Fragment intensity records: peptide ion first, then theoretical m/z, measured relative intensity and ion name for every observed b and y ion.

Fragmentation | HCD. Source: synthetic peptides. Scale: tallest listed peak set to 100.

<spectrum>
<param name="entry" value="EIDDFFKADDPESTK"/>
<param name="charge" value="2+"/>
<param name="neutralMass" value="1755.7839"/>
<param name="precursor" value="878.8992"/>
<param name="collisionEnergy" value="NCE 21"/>
<masses>561.2878 1196.5106 862.3788 676.3148 1081.4836 700.3224 990.4738 757.8359 1137.5422 335.1925 642.8090 767.3246 791.3417 895.4196 248.1605 620.2562 814.3779 966.4567 473.1878 1284.6107 1422.6060 147.1128</masses>
<heights>100 65 21 15 15 13 13 10 10 8 8 8 8 8 6 6 6 6 4 4 4 2</heights>
<annotation>"y5" "b10" "y8" "y6" "b9" "y12²⁺" "y9" "y13²⁺" "y10" "y3" "y11²⁺" "b6" "y7" "b7" "y2" "b5" "y14²⁺" "b8" "b4" "y11" "b12" "y1"</annotation>
</spectrum>

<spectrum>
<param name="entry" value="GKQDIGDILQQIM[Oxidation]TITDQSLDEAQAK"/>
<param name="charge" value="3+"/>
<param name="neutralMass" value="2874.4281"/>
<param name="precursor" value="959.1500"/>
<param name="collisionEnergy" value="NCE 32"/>
<masses>1205.5645 1104.5167 861.4312 940.5098 827.4258 1419.6962 661.3151 542.2933 989.4898 1068.5684 417.2456 774.3992 546.2882 714.3417 1196.6270 1318.6486 599.3148 1309.7111 429.2092 1566.7316 218.1499 598.8171 655.3591 314.1823 346.2085 186.1237 1165.5808 147.1128 534.7878 728.8768</masses>
<heights>100 40 38 33 32 30 25 24 24 24 23 23 22 20 19 19 17 17 16 16 12 12 11 10 10 9 8 6 6 6</heights>
<annotation>"y11" "y10" "y8" "b9" "b8" "y13" "y6" "b5" "y9" "b10" "y4" "y7" "y5" "b7" "b11" "y12" "b6" "b12" "b4" "y14" "y2" "b11²⁺" "b12²⁺" "b3" "y3" "b2" "b21²⁺" "y1" "b10²⁺" "b13²⁺"</annotation>
</spectrum>

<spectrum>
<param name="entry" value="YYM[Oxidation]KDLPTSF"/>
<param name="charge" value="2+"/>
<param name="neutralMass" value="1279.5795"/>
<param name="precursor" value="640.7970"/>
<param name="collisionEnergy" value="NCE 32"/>
<masses>166.0863 253.1183 830.3753 451.2187 717.2913 954.4601 807.4247 327.1339 474.1693 1028.4757 1117.5234 354.1660 464.2177 564.3028 1115.5078 602.2643</masses>
<heights>100 98 54 51 34 26 19 18 17 12 8 7 6 5 5 4</heights>
<annotation>"y1" "y2" "b6" "y4" "b5" "y8" "y7" "b2" "b3" "b8" "y9" "y3" "b7²⁺" "y5" "b9" "b4"</annotation>
</spectrum>

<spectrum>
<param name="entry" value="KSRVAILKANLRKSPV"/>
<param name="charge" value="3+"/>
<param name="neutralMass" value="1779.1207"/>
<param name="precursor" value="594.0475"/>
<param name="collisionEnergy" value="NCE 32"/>
<masses>215.1390 884.5312 768.5090 783.5018 813.4941 655.4250 739.9857 442.7693 484.3242 1012.6262 448.8056 506.8167 384.7581 675.9382 302.1711 328.2161 896.6040 118.0863 542.3409</masses>
<heights>100 61 54 44 32 30 29 24 24 23 22 19 14 12 11 11 11 9 8</heights>
<annotation>"y2" "y8" "b7" "b14²⁺" "y7" "b6" "b13²⁺" "y8²⁺" "b9²⁺" "y9" "b8²⁺" "y9²⁺" "b7²⁺" "b12²⁺" "y3" "b6²⁺" "b8" "y1" "b5"</annotation>
</spectrum>

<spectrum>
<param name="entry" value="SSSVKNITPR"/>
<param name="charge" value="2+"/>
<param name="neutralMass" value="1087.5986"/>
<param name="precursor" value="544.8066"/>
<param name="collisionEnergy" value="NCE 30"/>
<masses>600.3464 728.4413 457.7745 175.1190 272.1717 364.7243 373.2194 486.3035 501.2906 262.1034 414.2585 827.5098 914.5418 175.0713 817.4414 716.3937 361.1718 603.3097 489.2667</masses>
<heights>100 77 33 30 21 21 21 21 16 15 15 15 14 12 8 7 6 6 2</heights>
<annotation>"y5" "y6" "y8²⁺" "y1" "y2" "y6²⁺" "y3" "y4" "y9²⁺" "b3" "y7²⁺" "y7" "y8" "b2" "b8" "b7" "b4" "b6" "b5"</annotation>
</spectrum>

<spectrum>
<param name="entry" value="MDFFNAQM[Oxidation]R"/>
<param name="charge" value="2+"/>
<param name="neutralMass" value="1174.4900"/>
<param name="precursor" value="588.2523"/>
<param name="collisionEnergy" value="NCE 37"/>
<masses>247.0747 635.2930 394.1431 521.2501 782.3614 175.1190 450.2129 322.1544 929.4298 1044.4568</masses>
<heights>100 46 25 25 24 23 14 9 8 5</heights>
<annotation>"b2" "y5" "b3" "y4" "y6" "y1" "y3" "y2" "y7" "y8"</annotation>
</spectrum>

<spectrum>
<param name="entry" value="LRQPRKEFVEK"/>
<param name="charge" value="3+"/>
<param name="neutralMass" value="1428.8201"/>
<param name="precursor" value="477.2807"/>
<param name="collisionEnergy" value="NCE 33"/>
<masses>642.3646 147.1128 577.8433 528.3091 454.7749 276.1554 390.2536 270.1924 326.2061 398.2510 580.8248 516.7955 522.2922 375.2238 779.4298</masses>
<heights>100 40 40 30 23 10 8 6 4 4 3 2 2 1 1</heights>
<annotation>"b10²⁺" "y1" "b9²⁺" "b8²⁺" "b7²⁺" "y2" "b6²⁺" "b2" "b5²⁺" "b3" "y9²⁺" "y8²⁺" "y4" "y3" "y6"</annotation>
</spectrum>

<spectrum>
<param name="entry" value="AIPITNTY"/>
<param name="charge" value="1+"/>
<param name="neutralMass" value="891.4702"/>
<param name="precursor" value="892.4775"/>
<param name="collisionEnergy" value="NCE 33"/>
<masses>397.1718 185.1284 283.1288 708.3563 498.2195 282.1812 182.0812</masses>
<heights>100 69 60 57 28 24 10</heights>
<annotation>"y3" "b2" "y2" "y6" "y4" "b3" "y1"</annotation>
</spectrum>